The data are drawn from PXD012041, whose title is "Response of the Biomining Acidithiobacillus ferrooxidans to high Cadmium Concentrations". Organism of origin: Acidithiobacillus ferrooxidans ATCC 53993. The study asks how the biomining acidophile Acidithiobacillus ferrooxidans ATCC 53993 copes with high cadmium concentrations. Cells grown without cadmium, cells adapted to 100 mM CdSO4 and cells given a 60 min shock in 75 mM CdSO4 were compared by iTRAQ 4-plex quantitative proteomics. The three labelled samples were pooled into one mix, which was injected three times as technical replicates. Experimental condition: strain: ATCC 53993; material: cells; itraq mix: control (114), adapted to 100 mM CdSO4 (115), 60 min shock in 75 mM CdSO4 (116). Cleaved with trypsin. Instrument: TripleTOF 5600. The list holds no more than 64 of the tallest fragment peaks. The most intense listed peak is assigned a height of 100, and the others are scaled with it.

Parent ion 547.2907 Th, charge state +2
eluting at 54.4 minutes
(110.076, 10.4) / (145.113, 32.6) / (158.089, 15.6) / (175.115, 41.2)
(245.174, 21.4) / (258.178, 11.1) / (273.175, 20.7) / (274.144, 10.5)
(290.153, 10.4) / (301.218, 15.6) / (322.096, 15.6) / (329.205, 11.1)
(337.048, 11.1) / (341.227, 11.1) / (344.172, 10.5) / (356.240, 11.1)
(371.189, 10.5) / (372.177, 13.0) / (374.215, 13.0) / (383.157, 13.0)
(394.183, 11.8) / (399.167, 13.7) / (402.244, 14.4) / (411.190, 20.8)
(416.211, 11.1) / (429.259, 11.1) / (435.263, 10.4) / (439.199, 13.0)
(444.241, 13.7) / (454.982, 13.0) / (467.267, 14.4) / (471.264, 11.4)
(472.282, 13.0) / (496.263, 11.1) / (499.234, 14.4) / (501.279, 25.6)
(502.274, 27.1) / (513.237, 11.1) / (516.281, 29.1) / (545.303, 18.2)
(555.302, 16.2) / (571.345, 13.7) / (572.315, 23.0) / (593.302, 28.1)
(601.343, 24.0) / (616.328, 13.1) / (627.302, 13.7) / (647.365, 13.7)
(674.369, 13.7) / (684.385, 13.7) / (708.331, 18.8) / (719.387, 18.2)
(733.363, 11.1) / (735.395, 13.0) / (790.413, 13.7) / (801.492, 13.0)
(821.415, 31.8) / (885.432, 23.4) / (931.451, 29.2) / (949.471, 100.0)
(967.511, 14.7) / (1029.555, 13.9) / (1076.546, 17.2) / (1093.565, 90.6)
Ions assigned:
m/z 245.174: a_1
m/z 501.279: b_3
m/z 572.315: b_4
m/z 593.302: y_5
m/z 708.331: y_6
m/z 719.387: b_5
m/z 821.415: y_7
Hits:
1. (itraq4)-QLDAFAER	99%
Modified residues: an iTRAQ 4-plex tag on the N-terminus; Molecular formula: C45[13C]3H76N13[15N]O15; Precursor mass error: -1.6 ppm; Bond coverage: 5 of 7; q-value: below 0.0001; Protein: Type I restriction enzyme endonuclease subunit (DN052_08455, A0A2W1KPU1); Species: Acidithiobacillus ferrooxidans; Precursor neutral mass: 1092.567 Da; Residues whose order the peaks leave open: A6-R8